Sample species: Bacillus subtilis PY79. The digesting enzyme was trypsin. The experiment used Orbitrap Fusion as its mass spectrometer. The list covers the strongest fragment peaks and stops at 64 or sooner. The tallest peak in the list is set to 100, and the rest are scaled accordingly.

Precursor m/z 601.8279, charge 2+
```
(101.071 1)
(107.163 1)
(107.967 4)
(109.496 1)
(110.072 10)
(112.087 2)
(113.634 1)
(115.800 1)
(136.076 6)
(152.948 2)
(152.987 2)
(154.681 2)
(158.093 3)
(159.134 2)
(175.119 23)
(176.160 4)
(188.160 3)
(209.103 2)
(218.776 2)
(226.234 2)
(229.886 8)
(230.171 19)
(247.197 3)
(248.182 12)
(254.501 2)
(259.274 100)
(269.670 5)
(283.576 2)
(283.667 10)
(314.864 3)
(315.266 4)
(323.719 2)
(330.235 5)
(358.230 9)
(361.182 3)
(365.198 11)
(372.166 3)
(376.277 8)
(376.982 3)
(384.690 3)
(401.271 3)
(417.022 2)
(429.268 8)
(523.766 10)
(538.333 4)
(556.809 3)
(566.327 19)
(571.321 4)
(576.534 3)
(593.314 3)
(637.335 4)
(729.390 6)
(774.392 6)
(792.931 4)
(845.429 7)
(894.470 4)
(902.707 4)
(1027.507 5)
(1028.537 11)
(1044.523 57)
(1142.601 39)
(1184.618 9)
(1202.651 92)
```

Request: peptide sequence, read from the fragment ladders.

Precursor (2+) at m/z 601.8279: neutral mass 1201.641 Da.

Reading from the C-terminal end, the y series starts at water plus a proton (19.018):
y1 175.119: +156.101 = R
y(n) 361.182: +186.063 = a gap that fits W, or A + D, or E + G (order open)
y(n) 637.335: +276.153 = a gap that fits L/I + Y (order open)
y(n) 774.392: +137.057 = H
y(n) 845.429: +71.037 = A
Delta (MH+ - last y): 357.22 = Q with the terminal +229.16

Reading from the N-terminal end, the b series starts at a proton (1.007):
b1 358.230: +357.223 = Q with the terminal +229.16
b2 429.268: +71.038 = A
b3 566.327: +137.059 = H
b4 729.390: +163.063 = Y
b(n) 1028.537: +299.147 = a gap that fits L/I + W (order open)
Mass difference, last b ion to MH+ minus H2O: 156.10 = R

From b 729.390, y 361.182 and the neutral mass: 113.08 = L/I

What the steps support is (+229.16)-QAHYL[gap 186.063]R; they leave the rest open. L is written for L/I.

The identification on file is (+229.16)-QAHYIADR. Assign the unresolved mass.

186.063 Da is AD, whose residues add up to 186.064.
The peptide's calculated mass is 1201.641 Da.

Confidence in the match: confident
Ion assignments: 101.071 [immonium Q]; 110.072 [immonium H]; 112.087 [immonium R-NH3]; 136.076 [immonium Y]; 158.093 [y1-NH3]; 175.119 [y1]; 230.171 [whole tag]; 330.235 [a1]; 358.230 [b1]; 361.182 [y3]; 365.198 [b4²⁺]; 372.166 [internal-AHY]; 401.271 [a2]; 429.268 [b2]; 538.333 [a3]; 566.327 [b3]; 593.314 [parent-NH3²⁺]; 637.335 [y5]; 729.390 [b4]; 774.392 [y6]; 845.429 [y7]; 1028.537 [b7]; 1202.651 [parent]